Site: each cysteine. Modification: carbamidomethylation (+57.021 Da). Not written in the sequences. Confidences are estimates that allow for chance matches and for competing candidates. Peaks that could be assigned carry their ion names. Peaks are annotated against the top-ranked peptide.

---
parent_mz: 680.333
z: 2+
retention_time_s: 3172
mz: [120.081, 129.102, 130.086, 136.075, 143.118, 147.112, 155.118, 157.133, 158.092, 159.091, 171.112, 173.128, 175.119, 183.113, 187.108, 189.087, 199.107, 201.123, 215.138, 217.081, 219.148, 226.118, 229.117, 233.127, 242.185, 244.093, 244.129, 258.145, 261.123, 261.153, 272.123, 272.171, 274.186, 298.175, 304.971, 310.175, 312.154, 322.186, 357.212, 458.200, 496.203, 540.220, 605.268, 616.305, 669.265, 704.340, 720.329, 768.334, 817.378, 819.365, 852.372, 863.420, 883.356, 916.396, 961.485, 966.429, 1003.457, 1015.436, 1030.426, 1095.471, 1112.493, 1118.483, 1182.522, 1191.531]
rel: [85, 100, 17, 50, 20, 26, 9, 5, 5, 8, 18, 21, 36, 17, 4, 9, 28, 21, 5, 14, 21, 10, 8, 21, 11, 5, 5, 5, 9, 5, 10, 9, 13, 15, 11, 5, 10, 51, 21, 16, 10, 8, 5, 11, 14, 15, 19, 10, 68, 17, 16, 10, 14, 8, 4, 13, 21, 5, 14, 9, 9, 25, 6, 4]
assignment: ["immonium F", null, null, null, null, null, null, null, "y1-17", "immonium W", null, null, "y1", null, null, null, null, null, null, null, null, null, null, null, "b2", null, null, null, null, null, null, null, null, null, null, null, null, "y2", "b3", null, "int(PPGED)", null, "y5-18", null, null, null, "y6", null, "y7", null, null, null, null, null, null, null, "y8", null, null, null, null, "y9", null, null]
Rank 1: LKDWPPGEDFR
How sure: high
Mods: none; Theoretical neutral mass: 1358.6619 Da; Cleavages seen: 6 of 10; Neutral mass: 1358.651 Da; Residues the ladder does not order: L1-K2, P6-D9
Probable second peptide in the scan: LSEFDVEM(ox)SMR, 2+, precursor 680.30. Ions: b2 at 201.12, y5 at 669.27, y6 at 768.33, y7 at 883.36, y8 at 1030.43

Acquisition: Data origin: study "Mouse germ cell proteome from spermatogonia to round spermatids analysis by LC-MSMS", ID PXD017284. Sample organism: Mus musculus. Sample conditions: material: male germ cells; fraction: fraction 1. Protease used: trypsin. For these measurements the instrument was Q Exactive HF and fragmentation was done by HCD.